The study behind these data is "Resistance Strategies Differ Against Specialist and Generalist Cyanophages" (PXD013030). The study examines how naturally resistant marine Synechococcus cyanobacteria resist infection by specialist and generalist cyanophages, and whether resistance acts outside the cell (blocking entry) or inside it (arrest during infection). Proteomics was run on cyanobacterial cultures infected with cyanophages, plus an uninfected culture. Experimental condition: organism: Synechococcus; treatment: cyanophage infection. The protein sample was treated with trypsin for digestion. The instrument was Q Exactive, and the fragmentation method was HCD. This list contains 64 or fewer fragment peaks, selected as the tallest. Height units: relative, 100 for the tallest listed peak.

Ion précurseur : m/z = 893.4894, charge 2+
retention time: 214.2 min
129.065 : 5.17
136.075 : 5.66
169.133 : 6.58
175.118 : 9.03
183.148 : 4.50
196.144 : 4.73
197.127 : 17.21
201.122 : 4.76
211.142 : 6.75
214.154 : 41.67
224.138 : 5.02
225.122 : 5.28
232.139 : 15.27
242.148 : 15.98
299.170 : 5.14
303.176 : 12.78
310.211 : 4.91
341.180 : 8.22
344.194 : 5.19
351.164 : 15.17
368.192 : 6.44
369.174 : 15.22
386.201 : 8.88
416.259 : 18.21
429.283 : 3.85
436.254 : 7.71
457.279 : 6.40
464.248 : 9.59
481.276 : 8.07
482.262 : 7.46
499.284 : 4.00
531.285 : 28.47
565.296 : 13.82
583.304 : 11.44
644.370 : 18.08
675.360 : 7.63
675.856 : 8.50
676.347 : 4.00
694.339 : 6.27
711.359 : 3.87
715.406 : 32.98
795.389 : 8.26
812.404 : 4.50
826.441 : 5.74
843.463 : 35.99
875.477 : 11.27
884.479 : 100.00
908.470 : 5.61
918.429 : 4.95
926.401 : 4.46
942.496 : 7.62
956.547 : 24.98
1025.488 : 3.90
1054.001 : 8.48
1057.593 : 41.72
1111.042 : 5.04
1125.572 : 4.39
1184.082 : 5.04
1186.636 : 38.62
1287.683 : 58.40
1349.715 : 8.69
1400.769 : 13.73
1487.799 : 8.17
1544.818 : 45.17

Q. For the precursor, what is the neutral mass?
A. 1784.964 Da, the result of (m/z minus 1.00728) times 2.

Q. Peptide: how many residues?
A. It contains 17 residues.

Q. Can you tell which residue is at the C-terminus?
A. Arginine (R)

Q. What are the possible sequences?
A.
1) QIGSLTETLQAIDLAGR	near certain, 99%

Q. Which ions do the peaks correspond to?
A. internal AG at 129.065; y1 at 175.118; internal SL at 201.122; a2 at 214.154; b2-H2O at 224.138; b2-NH3 at 225.122; y2 at 232.139; b2 at 242.148; b3 at 299.170; y3 at 303.176; b4-H2O at 368.192; b4-NH3 at 369.174; b4 at 386.201; y4 at 416.259; b5-H2O at 481.276; b5-NH3 at 482.262; b5 at 499.284; y5 at 531.285; b6-NH3 at 583.304; y6 at 644.370; b7-H2O at 711.359; y7 at 715.406; b8-H2O at 812.404; y8-NH3 at 826.441; y8 at 843.463; precursor-H2O²⁺ at 884.479; y9 at 956.547; y10 at 1057.593; b11-NH3 at 1125.572; y11 at 1186.636; y12 at 1287.683; y13 at 1400.769; y14 at 1487.799; y15 at 1544.818

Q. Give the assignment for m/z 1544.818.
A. At m/z 1544.818 the ion is y15, which denotes the last 15 residues (GSLTETLQAIDLAGR), charge 1+.